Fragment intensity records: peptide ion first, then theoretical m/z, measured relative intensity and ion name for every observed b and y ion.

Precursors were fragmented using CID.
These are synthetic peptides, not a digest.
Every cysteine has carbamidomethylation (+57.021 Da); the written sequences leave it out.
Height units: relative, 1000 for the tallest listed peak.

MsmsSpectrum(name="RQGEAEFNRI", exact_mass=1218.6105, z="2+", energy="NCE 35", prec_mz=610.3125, mz_array=[271.638, 285.167, 288.203, 342.188, 402.246, 466.715, 471.231, 532.262, 542.268, 544.765, 549.314, 671.311, 678.357, 749.394, 818.379, 878.437, 932.422, 935.458, 1063.517], intensity_array=[60, 30, 10, 20, 40, 10, 260, 50, 70, 1000, 400, 510, 30, 250, 140, 10, 130, 100, 160], ion=["b5^2", "b2", "y2", "b3", "y3", "b8^2", "b4", "y9^2", "b5", "b9^2", "y4", "b6", "y5", "y6", "b7", "y7", "b8", "y8", "y9"])

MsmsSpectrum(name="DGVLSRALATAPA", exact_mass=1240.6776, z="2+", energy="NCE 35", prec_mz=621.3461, mz_array=[187.108, 258.145, 272.124, 359.193, 385.208, 430.230, 442.253, 472.240, 485.788, 492.777, 528.296, 535.322, 543.314, 563.833, 576.822, 628.341, 699.378, 770.452, 812.462, 857.484, 883.500, 970.568, 984.547, 1055.584], intensity_array=[210, 240, 20, 70, 20, 180, 20, 30, 30, 50, 120, 10, 40, 20, 70, 10, 30, 20, 350, 30, 250, 30, 670, 1000], ion=["y2", "y3", "b3", "y4", "b4", "y5", "b9^2", "b5", "y10^2", "b10^2", "b11^2", "y11^2", "y6", "y12^2", "b12^2", "b6", "b7", "y8", "b8", "y9", "b9", "y10", "b10", "b11"])

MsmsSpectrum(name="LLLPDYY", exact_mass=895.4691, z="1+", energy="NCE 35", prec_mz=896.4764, mz_array=[340.259, 345.145, 552.339, 557.224, 670.308, 715.403], intensity_array=[10, 80, 20, 1000, 350, 330], ion=["b3", "y2", "b5", "y4", "y5", "b6"])

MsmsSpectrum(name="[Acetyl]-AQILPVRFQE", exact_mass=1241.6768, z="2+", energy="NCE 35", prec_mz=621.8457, mz_array=[242.114, 276.119, 355.198, 423.187, 468.282, 501.293, 548.319, 565.334, 579.289, 664.403, 775.410, 820.504, 888.494, 967.572, 1001.578, 1095.631], intensity_array=[100, 20, 450, 30, 520, 10, 30, 40, 60, 20, 1000, 70, 110, 20, 30, 40], ion=["b2", "y2", "b3", "y3", "b4", "y8^2", "b9^2", "b5", "y4", "b6", "y6", "b7", "y7", "b8", "y8", "b9"])

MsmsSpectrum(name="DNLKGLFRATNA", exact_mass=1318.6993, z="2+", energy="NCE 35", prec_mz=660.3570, mz_array=[230.077, 343.161, 471.256, 472.769, 489.280, 508.288, 528.278, 532.284, 545.822, 558.812, 602.844, 615.833, 641.362, 679.352, 788.430, 792.436, 849.458, 944.531, 977.553, 1015.568, 1090.637, 1116.616], intensity_array=[130, 80, 20, 10, 150, 60, 40, 80, 140, 70, 330, 70, 60, 170, 30, 110, 1000, 30, 180, 20, 20, 20], ion=["b2", "b3", "b4", "b8^2", "y9^2", "b9^2", "b5", "y5", "y10^2", "b10^2", "y11^2", "b11^2", "b6", "y6", "b7", "y7", "y8", "b8", "y9", "b9", "y10", "b10"])

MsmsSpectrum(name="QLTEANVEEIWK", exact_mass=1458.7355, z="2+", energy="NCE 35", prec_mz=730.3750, mz_array=[242.150, 333.192, 446.276, 575.319, 609.804, 704.361, 803.430, 917.473, 988.510, 1117.552, 1218.600], intensity_array=[77, 308, 154, 308, 231, 1000, 539, 923, 692, 231, 692], ion=["b2", "y2", "y3", "y4", "y10^2", "y5", "y6", "y7", "y8", "y9", "y10"])

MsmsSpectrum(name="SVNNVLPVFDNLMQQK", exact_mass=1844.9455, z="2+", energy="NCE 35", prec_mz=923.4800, mz_array=[403.230, 415.194, 514.262, 534.270, 610.311, 627.346, 666.853, 761.397, 823.467, 830.430, 876.424, 970.536, 1023.493, 1085.563, 1122.561, 1219.614, 1312.690, 1332.698, 1431.766, 1443.730, 1571.789], intensity_array=[20, 20, 130, 30, 150, 120, 10, 30, 30, 50, 70, 20, 120, 10, 10, 1000, 20, 340, 20, 20, 10], ion=["y3", "b4", "b5", "y4", "y10^2", "b6", "y11^2", "y6", "b8", "y14^2", "y7", "b9", "y8", "b10", "y9", "y10", "b12", "y11", "y12", "b13", "b14"])

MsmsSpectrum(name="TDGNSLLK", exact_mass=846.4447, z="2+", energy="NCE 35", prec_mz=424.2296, mz_array=[147.113, 217.082, 260.197, 274.103, 373.281, 388.146, 460.313, 574.356, 588.262, 631.377, 701.346, 746.404], intensity_array=[90, 340, 60, 10, 30, 30, 50, 30, 10, 1000, 30, 110], ion=["y1", "b2", "y2", "b3", "y3", "b4", "y4", "y5", "b6", "y6", "b7", "y7"])

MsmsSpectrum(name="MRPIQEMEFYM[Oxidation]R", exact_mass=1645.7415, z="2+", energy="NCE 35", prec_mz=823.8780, mz_array=[288.149, 322.154, 378.197, 385.202, 443.717, 485.218, 498.286, 508.239, 511.210, 575.239, 581.773, 626.344, 631.781, 632.286, 663.305, 680.307, 736.822, 755.387, 758.358, 761.329, 886.427, 892.369, 1015.470, 1021.412, 1149.470, 1162.538, 1262.554, 1325.602, 1359.607, 1472.637], intensity_array=[372, 23, 23, 23, 23, 105, 81, 35, 35, 23, 58, 105, 163, 512, 81, 233, 70, 546, 81, 198, 93, 291, 1000, 105, 140, 233, 12, 174, 768, 116], ion=["b2", "y2", "b6^2", "b3", "b7^2", "y3", "b4", "b8^2", "y7^2", "y8^2", "b9^2", "b5", "y9^2", "y4", "b10^2", "y10^2", "b11^2", "b6", "y11^2", "y5", "b7", "y6", "b8", "y7", "y8", "b9", "y9", "b10", "y10", "b11"])

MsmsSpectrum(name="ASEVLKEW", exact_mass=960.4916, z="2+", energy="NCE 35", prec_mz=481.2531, mz_array=[159.076, 205.097, 288.119, 334.140, 379.208, 387.187, 402.219, 445.735, 462.235, 500.271, 575.319, 628.366, 674.387, 757.409, 803.430, 890.462], intensity_array=[120, 240, 230, 150, 20, 410, 180, 90, 630, 300, 1000, 80, 580, 420, 360, 30], ion=["b2", "y1", "b3", "y2", "b7^2", "b4", "y6^2", "y7^2", "y3", "b5", "y4", "b6", "y5", "b7", "y6", "y7"])